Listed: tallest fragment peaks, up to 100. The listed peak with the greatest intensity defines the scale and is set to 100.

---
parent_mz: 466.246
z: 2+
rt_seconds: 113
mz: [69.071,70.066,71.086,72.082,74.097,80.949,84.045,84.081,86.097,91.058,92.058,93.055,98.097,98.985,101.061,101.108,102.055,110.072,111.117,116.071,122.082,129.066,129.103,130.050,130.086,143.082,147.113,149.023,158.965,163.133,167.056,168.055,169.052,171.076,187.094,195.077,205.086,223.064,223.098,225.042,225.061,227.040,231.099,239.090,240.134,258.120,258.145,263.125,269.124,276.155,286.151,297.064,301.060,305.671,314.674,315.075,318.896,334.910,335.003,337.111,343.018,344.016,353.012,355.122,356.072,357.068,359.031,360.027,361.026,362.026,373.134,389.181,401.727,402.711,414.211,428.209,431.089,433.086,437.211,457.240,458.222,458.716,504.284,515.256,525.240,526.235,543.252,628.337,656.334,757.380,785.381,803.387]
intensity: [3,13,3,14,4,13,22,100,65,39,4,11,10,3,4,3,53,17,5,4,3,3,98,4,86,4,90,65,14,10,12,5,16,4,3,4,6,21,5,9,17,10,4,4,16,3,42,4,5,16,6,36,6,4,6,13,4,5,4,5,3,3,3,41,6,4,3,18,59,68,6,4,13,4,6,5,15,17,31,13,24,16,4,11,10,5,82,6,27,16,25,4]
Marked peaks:
- y(1), 147.113
- y(2), 276.155
- y(6)(2+), 401.727
- b(2), 286.151
- b(3), 414.211
- b(4), 543.252
- b(5), 656.334
- b(6), 785.381
- y(1)-H2O, 129.103
- y(1)-NH3, 130.086
- y(2)-H2O, 258.145
- y(5)-H2O, 628.337
- b(2)-NH3, 269.124
- b(4)-H2O, 525.240
- b(4)-H2O(2+), 263.125
- a(1), 102.055
- a(4), 515.256
- a(6), 757.380
- prec-H2O(2+), 457.240
- Imm-E-H2O, 84.045
- Imm-K-NH3, 84.081
- Imm-L/I, 86.097
- Imm-K, 101.108
Top hit: ERQELEK
Est. probability: 0.50
Competing matches: ERQEIEK (confidence 0.50)

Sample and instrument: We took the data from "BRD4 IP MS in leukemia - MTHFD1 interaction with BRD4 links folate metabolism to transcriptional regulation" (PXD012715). The sample is from Homo sapiens. Conditions of this sample: material: nuclear extract of leukemia cells; extract: BRD4 immunopurification, on-bead digest. The digesting enzyme was trypsin. For these measurements the instrument was Q Exactive and fragmentation was done by HCD.